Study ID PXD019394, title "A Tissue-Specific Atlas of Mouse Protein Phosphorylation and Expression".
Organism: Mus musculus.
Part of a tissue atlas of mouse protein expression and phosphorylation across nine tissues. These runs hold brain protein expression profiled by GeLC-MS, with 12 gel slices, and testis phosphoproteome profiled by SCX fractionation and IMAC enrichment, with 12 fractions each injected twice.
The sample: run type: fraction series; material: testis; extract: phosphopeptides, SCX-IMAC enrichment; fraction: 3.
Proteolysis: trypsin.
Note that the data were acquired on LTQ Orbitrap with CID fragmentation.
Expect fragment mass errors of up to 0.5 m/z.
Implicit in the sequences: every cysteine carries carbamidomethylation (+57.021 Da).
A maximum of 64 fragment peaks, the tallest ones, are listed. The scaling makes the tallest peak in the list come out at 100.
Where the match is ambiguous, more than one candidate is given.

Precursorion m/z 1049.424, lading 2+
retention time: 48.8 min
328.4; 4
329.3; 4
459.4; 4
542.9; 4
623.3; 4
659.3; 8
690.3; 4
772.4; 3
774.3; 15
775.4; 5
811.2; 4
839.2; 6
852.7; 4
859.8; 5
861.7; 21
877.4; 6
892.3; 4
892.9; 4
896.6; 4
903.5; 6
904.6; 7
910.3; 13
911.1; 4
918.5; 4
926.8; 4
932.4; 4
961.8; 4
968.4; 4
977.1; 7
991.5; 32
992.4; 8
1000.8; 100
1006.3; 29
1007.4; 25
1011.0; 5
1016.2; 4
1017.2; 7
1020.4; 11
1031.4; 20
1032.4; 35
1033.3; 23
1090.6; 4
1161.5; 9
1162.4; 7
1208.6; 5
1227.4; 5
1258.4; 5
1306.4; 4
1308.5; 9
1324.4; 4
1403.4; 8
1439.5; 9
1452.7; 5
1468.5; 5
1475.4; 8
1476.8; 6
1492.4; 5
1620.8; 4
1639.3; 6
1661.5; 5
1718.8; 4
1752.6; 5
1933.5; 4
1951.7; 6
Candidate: FMTGADS[Phospho]FEEEDAELQAK
Conf.: 0.99
Also possible: none
Modified residues: phosphorylation on S7; Formula: C86H129N20O37PS; Calculated monoisotopic mass: 2096.8286 Da; Share of listed intensity explained: 55%; Protein: Kinetochore protein NDC80 homolog (Ndc80, Q9D0F1); Protein positions: 236-253; Stretches of unproven order: F1-M2, A5-D6, A13-E14, Q16-A17
Peak identities:
y(4): 459.4
b(6): 623.3
y(6): 659.3
y(7): 774.3
y(7) 13C: 775.4
b(8)-H3PO4: 839.2
y(15) 2+: 859.8
y(16)-H3PO4 2+: 861.7
y(8): 903.5
y(16) 2+: 910.3
y(17)-H3PO4 2+: 926.8
b(9)-H3PO4: 968.4
precursor-H3PO4 2+: 1000.8
y(9): 1032.4
y(9) 13C: 1033.3
y(10): 1161.5
y(10) 13C: 1162.4
b(11)-H2O: 1306.4
y(11): 1308.5
b(11): 1324.4
b(12): 1439.5
y(12): 1475.4
b(13)-H2O: 1492.4
y(15)-H3PO4: 1620.8
y(14): 1661.5
b(15): 1752.6
b(17): 1951.7